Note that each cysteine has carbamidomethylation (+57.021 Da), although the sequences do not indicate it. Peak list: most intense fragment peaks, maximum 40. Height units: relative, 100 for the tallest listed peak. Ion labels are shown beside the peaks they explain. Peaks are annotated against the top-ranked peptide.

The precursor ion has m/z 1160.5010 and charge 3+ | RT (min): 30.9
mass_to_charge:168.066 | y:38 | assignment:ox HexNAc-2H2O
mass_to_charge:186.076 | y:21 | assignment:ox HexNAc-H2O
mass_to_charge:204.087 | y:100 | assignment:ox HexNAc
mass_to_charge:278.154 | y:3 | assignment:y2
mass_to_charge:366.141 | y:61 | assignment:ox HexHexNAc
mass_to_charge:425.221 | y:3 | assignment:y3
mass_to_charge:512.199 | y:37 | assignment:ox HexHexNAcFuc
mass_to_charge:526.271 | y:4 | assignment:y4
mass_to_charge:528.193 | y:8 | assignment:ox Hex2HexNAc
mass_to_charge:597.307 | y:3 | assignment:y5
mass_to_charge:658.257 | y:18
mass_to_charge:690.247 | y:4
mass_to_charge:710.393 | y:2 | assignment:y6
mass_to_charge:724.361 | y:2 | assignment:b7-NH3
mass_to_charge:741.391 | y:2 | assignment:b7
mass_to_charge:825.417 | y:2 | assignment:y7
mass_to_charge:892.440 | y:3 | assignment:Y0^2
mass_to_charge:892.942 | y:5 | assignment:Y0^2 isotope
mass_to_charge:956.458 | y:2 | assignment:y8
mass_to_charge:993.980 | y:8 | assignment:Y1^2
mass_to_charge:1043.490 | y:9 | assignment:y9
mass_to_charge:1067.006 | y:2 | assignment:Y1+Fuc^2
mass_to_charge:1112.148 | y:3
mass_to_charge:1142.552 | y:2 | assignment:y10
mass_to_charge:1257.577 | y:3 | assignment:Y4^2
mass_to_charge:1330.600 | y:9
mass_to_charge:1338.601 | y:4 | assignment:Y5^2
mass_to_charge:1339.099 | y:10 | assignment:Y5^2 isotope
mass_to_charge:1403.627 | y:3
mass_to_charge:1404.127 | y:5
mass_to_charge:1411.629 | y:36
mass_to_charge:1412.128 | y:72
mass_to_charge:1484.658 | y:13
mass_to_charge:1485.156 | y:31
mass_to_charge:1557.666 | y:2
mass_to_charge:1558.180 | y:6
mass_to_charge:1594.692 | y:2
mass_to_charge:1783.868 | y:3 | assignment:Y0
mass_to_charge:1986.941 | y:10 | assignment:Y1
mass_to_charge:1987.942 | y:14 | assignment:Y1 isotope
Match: ALSQQNVSMDLATFMK plus an N-glycan near 1696 Da; its composition is open 0.90
Precursor neutral mass: 3478.481 Da

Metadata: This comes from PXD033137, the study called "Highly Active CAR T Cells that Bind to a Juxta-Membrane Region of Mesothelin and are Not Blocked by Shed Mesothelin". The analysed material came from Homo sapiens. The study maps the protease cleavage sites that release shed mesothelin (MSLN) from cells, to support an antibody and CAR T cells that bind the juxta-membrane region. Shed MSLN was immunoaffinity-purified from patient ascites, fractionated and trypsin-digested to identify its C-terminal ends by LC-MS. Sample conditions: extract: anti-MSLN affinity-purified shed MSLN, trypsin digest; fraction: fraction 3. The digestion used trypsin. Data acquired on Orbitrap Fusion.